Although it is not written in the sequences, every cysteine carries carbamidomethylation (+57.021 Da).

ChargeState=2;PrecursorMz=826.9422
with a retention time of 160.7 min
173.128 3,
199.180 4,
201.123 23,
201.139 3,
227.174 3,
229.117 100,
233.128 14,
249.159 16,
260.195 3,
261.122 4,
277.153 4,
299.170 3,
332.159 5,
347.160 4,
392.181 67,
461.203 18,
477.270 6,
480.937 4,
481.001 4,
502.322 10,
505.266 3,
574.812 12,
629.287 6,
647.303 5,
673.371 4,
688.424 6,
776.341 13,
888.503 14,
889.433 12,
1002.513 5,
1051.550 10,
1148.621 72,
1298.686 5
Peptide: VEYLPYAESVELIK - firm, 99%
Chemical formula: C78H121N15O24; Monoisotopic mass: 1651.8709 Da; Cleavages seen: 7 of 13; Species: Pseudomonas aeruginosa; Residues the ladder does not order: V1-E2, P5-Y6, A7-E8, S9-V10, E11-L12, I13-K14
Assignments:
b2	229.117
y10	1148.621
b3	392.181
a2	201.123
internal PYAE	461.203
internal YL-CO	249.159
y8	888.503
internal PY-CO	233.128
y10++	574.812
y4	502.322
y6	688.424
a4	477.270
internal PYA	332.159
internal PYAESV	647.303
internal PY	261.122
internal YL	277.153
internal LI-CO	199.180
b4	505.266
y2	260.195
internal LI	227.174

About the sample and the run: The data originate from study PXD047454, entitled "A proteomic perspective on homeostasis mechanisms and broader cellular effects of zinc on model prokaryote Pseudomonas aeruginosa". Sample: Pseudomonas aeruginosa PAO1. The sample: material: cells; medium: M9 minimal medium; time: 16 h (mid-log phase). Cleaved with trypsin. Instrument | Q Exactive.